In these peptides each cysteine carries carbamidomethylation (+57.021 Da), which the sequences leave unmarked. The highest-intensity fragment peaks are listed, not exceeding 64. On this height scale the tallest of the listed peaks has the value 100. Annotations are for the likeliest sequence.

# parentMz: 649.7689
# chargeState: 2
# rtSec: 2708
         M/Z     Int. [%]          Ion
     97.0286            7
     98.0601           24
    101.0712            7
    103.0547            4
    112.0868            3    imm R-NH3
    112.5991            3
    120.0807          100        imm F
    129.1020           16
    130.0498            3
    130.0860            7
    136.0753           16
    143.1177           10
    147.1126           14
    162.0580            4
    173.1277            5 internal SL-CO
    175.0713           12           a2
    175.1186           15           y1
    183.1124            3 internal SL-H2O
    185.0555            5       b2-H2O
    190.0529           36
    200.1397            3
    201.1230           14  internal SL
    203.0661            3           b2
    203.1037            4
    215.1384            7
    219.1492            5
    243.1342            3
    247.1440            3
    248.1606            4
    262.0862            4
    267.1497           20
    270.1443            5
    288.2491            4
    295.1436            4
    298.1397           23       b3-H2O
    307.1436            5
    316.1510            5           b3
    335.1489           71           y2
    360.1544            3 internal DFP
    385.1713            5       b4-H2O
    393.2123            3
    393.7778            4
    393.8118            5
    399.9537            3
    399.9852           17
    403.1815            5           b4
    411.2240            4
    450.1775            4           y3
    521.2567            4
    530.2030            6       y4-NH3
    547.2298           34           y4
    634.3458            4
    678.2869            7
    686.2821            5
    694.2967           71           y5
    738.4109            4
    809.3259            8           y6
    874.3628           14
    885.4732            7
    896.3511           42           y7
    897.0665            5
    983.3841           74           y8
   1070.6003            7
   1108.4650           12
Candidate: DSLSSDFPDCR [firm]
PTMs: only the fixed ones; Molecular formula: C52H79N15O22S; Precursor mass error: -0.9 ppm; Bonds covered: 9 of 10; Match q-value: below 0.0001; Observed mass: 1297.523 Da; Order not shown by the fragments: D1-S2

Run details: Organism(s): Schistosoma mansoni. Enzyme: trypsin. MS/MS acquired on Q Exactive HF.